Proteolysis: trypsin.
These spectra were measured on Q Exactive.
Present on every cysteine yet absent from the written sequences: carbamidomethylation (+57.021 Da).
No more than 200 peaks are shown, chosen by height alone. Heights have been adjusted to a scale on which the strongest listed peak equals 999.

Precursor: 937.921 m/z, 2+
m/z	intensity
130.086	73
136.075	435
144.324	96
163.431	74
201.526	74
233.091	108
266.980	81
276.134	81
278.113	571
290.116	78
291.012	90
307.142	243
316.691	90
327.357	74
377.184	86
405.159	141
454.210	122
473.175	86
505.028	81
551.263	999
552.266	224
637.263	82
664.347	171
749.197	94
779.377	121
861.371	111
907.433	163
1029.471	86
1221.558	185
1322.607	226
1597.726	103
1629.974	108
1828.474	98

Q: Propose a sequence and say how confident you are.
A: YNFQTANEQDLPFCK - 99%

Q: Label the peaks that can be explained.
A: 551.263 is y4, 278.113 is b2, 136.075 is imm. Y, 307.142 is y2, 1322.607 is y11, 552.266 is y4+i, 1221.558 is y10, 664.347 is y5, 907.433 is y7, 405.159 is int PFC, 454.210 is y3, 779.377 is y6, 1597.726 is y13, 377.184 is int FQT, 637.263 is b5-NH3, 276.134 is int FQ, 290.116 is y2-NH3, 130.086 is y1-NH3

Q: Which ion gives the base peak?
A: Peak at m/z 551.263, assigned y4: the last 4 residues (PFCK), charge 1+.

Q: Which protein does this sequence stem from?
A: Tyrosine-protein kinase (CSK, A0A671Y0V6), residues 18 to 32.